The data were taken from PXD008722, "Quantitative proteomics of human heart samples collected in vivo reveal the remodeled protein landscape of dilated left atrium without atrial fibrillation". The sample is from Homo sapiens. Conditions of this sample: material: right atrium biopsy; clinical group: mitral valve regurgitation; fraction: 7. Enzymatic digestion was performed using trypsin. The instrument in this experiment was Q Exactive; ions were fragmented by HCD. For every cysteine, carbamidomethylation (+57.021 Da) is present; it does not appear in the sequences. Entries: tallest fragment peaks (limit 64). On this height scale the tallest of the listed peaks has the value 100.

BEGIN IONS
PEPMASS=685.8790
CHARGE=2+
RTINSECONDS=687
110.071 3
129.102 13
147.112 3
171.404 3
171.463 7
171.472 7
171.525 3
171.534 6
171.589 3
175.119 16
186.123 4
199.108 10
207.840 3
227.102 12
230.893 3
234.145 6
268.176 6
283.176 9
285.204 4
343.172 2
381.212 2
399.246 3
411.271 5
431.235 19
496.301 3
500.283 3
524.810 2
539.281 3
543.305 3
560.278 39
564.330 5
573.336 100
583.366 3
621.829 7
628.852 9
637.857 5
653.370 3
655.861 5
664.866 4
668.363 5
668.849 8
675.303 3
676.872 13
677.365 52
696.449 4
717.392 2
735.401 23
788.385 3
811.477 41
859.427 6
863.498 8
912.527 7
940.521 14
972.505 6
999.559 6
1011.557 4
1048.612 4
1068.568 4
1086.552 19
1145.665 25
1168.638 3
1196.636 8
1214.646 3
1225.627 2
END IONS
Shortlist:
1) KRNLALDEAGQR	almost certain
PTMs: none
Calculated mass: 1369.7426 Da
Precursor mass error: +0.6 ppm
Explained intensity: 47%
Protein: Plasma membrane ascorbate-dependent reductase CYBRD1 (CYBRD1, Q53TN4)
Residues: 272-283
Order not fixed by the main ion series: none
Ion assignments:
175.119	y1 +R
431.235	y4 +AGQ
560.278	y5 +E
675.303	y6 +D
788.385	y7 +L
859.427	y8 +A
972.505	y9 +L
1086.552	y10 +N
621.829	y11++ +R
285.204	b2 +KR
399.246	b3 +N
583.366	b5 +LA
696.449	b6 +L
811.477	b7 +D
940.521	b8 +E
1011.557	b9 +A
1068.568	b10 +G
1196.636	b11 +Q
343.172	y3-NH3
1225.627	y11-NH3
268.176	b2-NH3
912.527	a8
1168.638	a11
676.872	parent-H2O++
677.365	parent-NH3++
Apparently also in the isolation window: PEPGKKPVSAFSK [z=2] - y1 147.112, b2 227.102, y2 234.145, y3 381.212, y5 539.281, y7 735.401, y8 863.498, y10 1048.612, y11 1145.665